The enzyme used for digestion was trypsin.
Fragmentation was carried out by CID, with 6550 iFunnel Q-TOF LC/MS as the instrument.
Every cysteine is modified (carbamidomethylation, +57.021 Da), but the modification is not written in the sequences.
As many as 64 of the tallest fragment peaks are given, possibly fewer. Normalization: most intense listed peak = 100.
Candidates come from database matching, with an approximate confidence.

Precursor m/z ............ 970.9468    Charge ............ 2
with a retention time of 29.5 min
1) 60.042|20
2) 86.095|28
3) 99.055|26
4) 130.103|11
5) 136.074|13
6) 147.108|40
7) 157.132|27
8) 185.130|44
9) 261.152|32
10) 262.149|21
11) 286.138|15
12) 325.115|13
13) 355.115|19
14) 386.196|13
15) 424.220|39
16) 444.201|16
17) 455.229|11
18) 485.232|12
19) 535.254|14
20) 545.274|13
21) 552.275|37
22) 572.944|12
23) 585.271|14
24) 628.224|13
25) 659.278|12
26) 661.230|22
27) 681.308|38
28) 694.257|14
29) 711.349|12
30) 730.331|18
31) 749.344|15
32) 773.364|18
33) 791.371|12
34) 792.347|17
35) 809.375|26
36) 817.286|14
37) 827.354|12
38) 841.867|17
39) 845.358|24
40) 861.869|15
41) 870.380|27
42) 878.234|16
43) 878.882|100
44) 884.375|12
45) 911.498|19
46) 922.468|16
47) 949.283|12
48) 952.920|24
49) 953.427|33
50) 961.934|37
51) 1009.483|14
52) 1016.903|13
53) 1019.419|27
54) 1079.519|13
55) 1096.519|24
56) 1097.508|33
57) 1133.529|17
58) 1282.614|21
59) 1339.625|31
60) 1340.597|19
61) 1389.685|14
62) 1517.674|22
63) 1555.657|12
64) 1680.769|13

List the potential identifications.
AIGSGSEGADSSLQEQYNK
Reliability: very high

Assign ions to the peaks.
261.152: y2, 424.220: y3, 552.275: y4, 681.308: y5, 809.375: y6, 922.468: y7, 1009.483: y8, 1096.519: y9, 1282.614: y11, 1339.625: y12, 1555.657: y14, 878.882: y17^2, 185.130: b2, 386.196: b5, 730.331: b9, 845.358: b10, 1019.419: b12, 1517.674: b16, 535.254: y4-NH3, 791.371: y6-H2O, 792.347: y6-NH3, 1079.519: y9-NH3, 841.867: y16-NH3^2, 870.380: y17-NH3^2, 455.229: b6-H2O, 827.354: b10-H2O, 157.132: a2, 961.934: parent-H2O^2, 86.095: imm. L/I, 136.074: imm. Y

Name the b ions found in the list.
b2, b5, b9, b10, b12 and b16.

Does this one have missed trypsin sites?
No missed cleavages.

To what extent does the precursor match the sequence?
The deviation from the calculated m/z of 970.9452 is +1.6 ppm.

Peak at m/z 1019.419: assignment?
The signal at m/z 1019.419 is annotated b12: the first 12 residues (AIGSGSEGADSS), charge 1+.